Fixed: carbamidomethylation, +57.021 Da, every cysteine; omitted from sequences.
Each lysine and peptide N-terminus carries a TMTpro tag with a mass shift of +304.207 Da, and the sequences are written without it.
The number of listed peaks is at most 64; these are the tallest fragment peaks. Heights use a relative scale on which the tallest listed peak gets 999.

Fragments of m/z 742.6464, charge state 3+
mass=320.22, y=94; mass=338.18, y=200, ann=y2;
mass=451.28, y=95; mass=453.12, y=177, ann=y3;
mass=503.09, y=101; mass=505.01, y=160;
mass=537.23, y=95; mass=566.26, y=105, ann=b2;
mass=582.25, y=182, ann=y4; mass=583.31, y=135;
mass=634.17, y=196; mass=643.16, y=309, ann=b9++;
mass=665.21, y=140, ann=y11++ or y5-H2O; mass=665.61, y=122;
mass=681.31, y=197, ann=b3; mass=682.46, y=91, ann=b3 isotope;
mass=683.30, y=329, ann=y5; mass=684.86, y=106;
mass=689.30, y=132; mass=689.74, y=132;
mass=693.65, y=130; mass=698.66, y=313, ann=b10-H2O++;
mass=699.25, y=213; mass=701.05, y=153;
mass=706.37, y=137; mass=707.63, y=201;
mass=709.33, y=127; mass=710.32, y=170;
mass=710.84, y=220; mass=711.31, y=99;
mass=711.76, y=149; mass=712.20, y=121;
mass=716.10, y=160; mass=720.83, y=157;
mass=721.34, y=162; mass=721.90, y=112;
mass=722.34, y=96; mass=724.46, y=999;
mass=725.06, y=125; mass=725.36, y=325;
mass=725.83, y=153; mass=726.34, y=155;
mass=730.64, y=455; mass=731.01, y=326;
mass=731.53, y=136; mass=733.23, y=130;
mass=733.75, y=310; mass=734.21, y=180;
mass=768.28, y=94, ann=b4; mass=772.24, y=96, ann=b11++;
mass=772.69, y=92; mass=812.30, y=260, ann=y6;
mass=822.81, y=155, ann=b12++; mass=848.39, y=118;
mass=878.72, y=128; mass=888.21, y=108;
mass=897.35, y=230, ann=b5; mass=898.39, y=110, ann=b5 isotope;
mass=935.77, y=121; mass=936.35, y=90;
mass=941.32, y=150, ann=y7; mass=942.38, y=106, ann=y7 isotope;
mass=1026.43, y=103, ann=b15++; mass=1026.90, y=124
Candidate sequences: {"FNDSEGDDTEETEDYR": "firm, 99%"}
Elemental formula: C85[13C]7H133N21[15N]2O41 | Calculated monoisotopic mass: 2224.9205 Da | Matched intensity: 30% | Bond coverage: 11 of 15 | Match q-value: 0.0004 | Source protein: Bcl-2-associated transcription factor 1 (BCLAF1, Q9NYF8) | Order not fixed by the main ion series: F1-N2, G6-T9

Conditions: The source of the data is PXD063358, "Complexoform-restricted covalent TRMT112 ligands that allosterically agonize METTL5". Source species: Homo sapiens. Sample details: strain: Ramos; material: cells; extract: streptavidin enrichment of probe-labelled proteins (protein-directed ABPP); method: TMT multiplex, MS3, Orbitrap; multiplexed conditions: DMSO or competitors FWG-1A, FWG-1B, FWG-2A, FWG-2B (50 µM, 3 h) followed by alkyne probes FWG-3A, FWG-3B, FWG-4A, FWG-4B (10 µM, 1 h); fraction: 01. Peptides were generated by digestion with trypsin. Fragmented by CID. Fragment masses are of low resolution, good to about 0.5 m/z.